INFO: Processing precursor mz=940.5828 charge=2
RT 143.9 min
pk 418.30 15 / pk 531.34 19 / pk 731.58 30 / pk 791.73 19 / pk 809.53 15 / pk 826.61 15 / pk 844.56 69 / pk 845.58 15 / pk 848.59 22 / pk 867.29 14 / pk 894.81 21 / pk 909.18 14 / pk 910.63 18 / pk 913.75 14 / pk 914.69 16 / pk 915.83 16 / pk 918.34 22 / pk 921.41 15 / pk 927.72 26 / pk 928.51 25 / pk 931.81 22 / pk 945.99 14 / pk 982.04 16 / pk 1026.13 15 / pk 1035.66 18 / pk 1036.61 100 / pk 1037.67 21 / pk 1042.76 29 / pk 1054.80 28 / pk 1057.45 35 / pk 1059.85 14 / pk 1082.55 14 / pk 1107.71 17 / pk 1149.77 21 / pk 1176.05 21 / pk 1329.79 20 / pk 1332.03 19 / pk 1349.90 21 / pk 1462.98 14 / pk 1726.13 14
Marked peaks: 418.30 [b1] | 531.34 [b2] | 731.58 [b4] | 809.53 [y4-NH3] | 826.61 [b5-H2O or y4] | 844.56 [b5] | 845.58 [b5 iso1] | 913.75 [a6] | 931.81 [precursor-H2O²⁺] | 1036.61 [y6] | 1037.67 [y6 iso1] | 1054.80 [b7] | 1149.77 [y7] | 1349.90 [y9] | 1462.98 [y10]
Best hit: (tmtpro)-LLSLLPLSC(cam)QK(tmtpro)
Confidence: 99%
Could also be: none
Modified residues: a TMTpro tag on the N-terminus, carbamidomethylation on C9 and a TMTpro tag on K11
Chemical formula: C73[13C]14H152N16[15N]4O22S
Monoisotopic mass: 1879.1462 Da
Cleavages seen: 5 of 10
Protein's organism: Homo sapiens
Observed mass: 1879.151 Da

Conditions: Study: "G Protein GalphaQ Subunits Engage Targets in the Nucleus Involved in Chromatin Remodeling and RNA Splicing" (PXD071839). Sample species: Homo sapiens. The sample: strain: HEK293A; material: cells; extract: streptavidin pulldown of biotinylated proteins; multiplexed conditions: Galphaq(Q209L)-TurboID, Galphaq(wild type)-TurboID, TurboID-CaaX control. enzyme=trypsin. How were the spectra acquired? On Orbitrap Fusion, using CID. Expect fragment mass errors of up to 0.5 m/z.